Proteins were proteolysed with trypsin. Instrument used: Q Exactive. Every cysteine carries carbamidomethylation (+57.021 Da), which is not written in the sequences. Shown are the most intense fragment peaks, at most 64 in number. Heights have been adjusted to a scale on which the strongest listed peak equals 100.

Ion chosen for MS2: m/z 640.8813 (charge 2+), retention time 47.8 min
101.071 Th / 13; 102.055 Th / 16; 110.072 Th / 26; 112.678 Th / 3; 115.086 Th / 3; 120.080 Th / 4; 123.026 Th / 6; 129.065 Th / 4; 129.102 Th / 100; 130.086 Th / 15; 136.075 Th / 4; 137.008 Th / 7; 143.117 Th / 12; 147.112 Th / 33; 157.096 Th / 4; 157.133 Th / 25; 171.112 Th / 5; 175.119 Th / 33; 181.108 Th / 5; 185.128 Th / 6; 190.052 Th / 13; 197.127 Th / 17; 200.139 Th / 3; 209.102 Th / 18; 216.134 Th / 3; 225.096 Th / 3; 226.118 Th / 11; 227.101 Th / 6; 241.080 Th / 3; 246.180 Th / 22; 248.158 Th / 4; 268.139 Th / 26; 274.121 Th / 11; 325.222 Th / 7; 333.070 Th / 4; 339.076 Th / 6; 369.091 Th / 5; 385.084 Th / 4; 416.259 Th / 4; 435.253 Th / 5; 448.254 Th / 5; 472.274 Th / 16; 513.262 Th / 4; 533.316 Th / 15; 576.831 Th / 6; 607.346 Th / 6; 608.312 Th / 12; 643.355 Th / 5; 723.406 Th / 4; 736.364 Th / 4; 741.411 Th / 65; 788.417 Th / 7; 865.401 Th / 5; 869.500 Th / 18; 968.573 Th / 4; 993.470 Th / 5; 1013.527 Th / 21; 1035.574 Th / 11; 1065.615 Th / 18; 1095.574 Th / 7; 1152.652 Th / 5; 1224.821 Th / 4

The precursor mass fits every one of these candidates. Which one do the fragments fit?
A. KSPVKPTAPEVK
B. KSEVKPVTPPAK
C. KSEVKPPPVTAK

Option A. Matching the b and y ions to the spectrum gives 13 for A, 8 for B and 6 for C.

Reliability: secure
Fragment assignments:
y1-H2O 129.102
y7 741.411
y1 147.112
y2 246.180
y10 1065.615
y8 869.500
y4 472.274
E immonium 102.055
y10^2+ 533.316
y1-NH3 130.086
b10 1035.574
internal-PVK 325.222
y11^2+ 576.831
y8^2+ 435.253
y11 1152.652
y9 968.573
y7-H2O 723.406
b2 216.134